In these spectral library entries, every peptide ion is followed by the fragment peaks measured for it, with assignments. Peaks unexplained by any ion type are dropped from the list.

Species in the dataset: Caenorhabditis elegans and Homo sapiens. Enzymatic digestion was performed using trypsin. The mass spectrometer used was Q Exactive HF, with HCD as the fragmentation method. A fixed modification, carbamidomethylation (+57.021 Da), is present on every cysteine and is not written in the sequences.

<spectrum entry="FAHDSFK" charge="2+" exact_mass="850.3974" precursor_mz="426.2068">
<mz_array>704.343 633.303 496.240 381.214 352.671 340.125 317.153 253.094 209.104 191.118 147.113 130.087 129.103 120.081 110.072 88.040 84.081</mz_array>
<intensity_array>65 116 142 107 93 102 277 202 83 227 508 420 557 999 462 82 489</intensity_array>
<label>"y6" "y5" "y4" "y3" "y6 2+" "int HDS" "y5 2+" "int HD" "int AH" "a2" "y1" "y1-NH3" "y1-H2O" "immonium F" "immonium H" "immonium D" "immonium K-NH3"</label>
</spectrum>
Estimated confidence: 0.99

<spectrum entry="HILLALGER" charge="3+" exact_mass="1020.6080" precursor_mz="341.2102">
<mz_array>548.358 545.303 477.318 474.268 364.234 361.183 346.224 344.156 251.150 223.156 175.119 158.093 110.072 86.097</mz_array>
<intensity_array>71 66 120 182 244 546 232 38 243 222 295 72 240 999</intensity_array>
<label>"b5" "y5" "b4" "y4" "b3" "y3" "b3-H2O" "y3-NH3" "b2" "a2" "y1" "y1-NH3" "immonium H" "immonium L/I"</label>
</spectrum>
Estimated confidence: 0.99

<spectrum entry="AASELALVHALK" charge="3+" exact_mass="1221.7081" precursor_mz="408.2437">
<mz_array>751.485 680.449 567.362 468.294 421.256 330.169 217.082 213.160 209.104 189.087 185.165 185.128 157.134 147.113 143.082 130.087 129.102 115.087 110.072 102.055 86.097</mz_array>
<intensity_array>78 60 62 93 65 47 199 130 74 157 402 61 82 211 164 121 170 298 131 62 999</intensity_array>
<label>"y7" "y6" "y5" "y4" "int ALVH" "int SEL" "int SE" "int LV" "int HA" "int SE-CO" "int LV-CO" "int LA" "int LA-CO" "y1" "b2" "y1-NH3" "y1-H2O" "a2" "immonium H" "immonium E" "immonium L/I"</label>
</spectrum>
Estimated confidence: 0.99

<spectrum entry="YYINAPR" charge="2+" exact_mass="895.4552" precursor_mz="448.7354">
<mz_array>570.337 457.253 327.132 299.139 255.146 175.119 158.092 136.076 86.097 70.066</mz_array>
<intensity_array>202 100 67 174 81 204 58 999 518 225</intensity_array>
<label>"y5" "y4" "b2" "a2" "y2-NH3" "y1" "y1-NH3" "immonium Y" "immonium L/I" "immonium P"</label>
</spectrum>
Estimated confidence: 0.99